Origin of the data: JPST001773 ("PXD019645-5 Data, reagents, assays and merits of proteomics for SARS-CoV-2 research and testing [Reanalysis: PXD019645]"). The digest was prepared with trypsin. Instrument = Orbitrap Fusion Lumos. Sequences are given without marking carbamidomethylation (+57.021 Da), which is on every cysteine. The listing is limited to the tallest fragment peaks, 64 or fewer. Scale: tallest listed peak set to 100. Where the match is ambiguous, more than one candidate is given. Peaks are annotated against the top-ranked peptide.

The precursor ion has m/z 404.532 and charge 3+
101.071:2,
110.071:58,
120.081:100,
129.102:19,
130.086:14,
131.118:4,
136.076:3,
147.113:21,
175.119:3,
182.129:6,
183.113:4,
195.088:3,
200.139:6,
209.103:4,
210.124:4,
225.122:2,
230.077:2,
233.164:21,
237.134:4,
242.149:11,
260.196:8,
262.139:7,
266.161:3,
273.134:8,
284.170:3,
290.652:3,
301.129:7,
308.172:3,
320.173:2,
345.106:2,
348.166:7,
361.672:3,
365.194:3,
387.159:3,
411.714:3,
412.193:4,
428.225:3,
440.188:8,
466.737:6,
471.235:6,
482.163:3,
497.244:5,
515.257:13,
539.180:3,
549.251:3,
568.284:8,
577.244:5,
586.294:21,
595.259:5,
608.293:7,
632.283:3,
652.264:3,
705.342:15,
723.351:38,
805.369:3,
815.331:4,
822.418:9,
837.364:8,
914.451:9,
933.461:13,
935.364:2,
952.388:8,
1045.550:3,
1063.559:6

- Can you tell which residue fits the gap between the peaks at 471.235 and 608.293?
  Gap of 137.058 observed, consistent with residue mass 137.059 for histidine (H).

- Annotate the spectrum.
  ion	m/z
y1	147.113
y2	260.196
b2	301.129
b4	471.235
b5	608.293
b6 2+	361.672
b7	837.364
b8	952.388
y1-H2O	129.102
y1-NH3	130.086
b8-NH3	935.364
a2	273.134
internal LGH	308.172
internal NDD	345.106
internal HNDD	482.163
immonium H	110.071
immonium Y	136.076

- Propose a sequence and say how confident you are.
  {"HYLGHNDDIK": "confident, 99%"}

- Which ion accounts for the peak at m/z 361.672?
  It is b6 2+ at m/z 361.672: the first 6 residues (HYLGHN), charge 2+.

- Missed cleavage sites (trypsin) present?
  There are none.

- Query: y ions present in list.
  y1 and y2.

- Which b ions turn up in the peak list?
  b2, b4, b5, b6, b7 and b8.